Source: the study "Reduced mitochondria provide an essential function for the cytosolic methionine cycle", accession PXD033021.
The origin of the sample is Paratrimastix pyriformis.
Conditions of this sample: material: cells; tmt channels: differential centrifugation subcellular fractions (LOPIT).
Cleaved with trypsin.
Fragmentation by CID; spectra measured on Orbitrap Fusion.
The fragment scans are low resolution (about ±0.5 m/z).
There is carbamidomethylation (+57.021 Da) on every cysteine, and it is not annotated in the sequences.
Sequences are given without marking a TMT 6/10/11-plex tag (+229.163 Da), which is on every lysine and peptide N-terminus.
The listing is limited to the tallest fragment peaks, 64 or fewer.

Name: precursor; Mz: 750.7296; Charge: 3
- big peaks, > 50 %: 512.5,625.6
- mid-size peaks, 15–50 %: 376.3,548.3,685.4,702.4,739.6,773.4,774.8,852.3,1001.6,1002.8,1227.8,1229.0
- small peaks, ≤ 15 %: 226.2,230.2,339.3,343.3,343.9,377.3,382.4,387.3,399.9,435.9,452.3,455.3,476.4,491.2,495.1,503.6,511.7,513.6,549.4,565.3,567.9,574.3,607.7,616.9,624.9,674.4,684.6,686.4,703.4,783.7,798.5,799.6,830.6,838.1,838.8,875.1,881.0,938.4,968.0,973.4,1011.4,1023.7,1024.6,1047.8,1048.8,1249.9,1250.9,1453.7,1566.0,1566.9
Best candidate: SWAQAPMPEPQLHGDK (firm, 99%)
Modified residues: only the fixed ones | Molecular formula: C95[13C]8H158N24[15N]2O28S | Calculated mass: 2249.1669 Da | Intensity explained: 74% | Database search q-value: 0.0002 | Protein: Pyruvate:ferredoxin oxidoreductase (PAPYR_7937, A0ABQ8UEB4)
Identified fragments: 512.5 [y7++], 625.6 [y9++], 548.3 [y3+], 1001.6 [b7+], 773.4 [b5+], 685.4 [y4+], 1227.8 [b9+], 739.6 [y11++], 774.8 [y12++ or b12-H2O++], 702.4 [b4+], 376.3 [y1+], 852.3 [b13++], 686.4 [y4+ M+1], 1023.7 [y7+], 938.4 [b15++], 343.3 [y4++], 798.5 [y5+], 1024.6 [y7+ M+1], 549.4 [y3+ M+1], 703.4 [b4+ M+1], 574.3 [b3+], 399.9 [y5++], 491.2 [y2+], 783.7 [b12++], 799.6 [y5+ M+1], 1566.0 [b12+], 377.3 [y1+ M+1], 567.9 [y8-H2O++]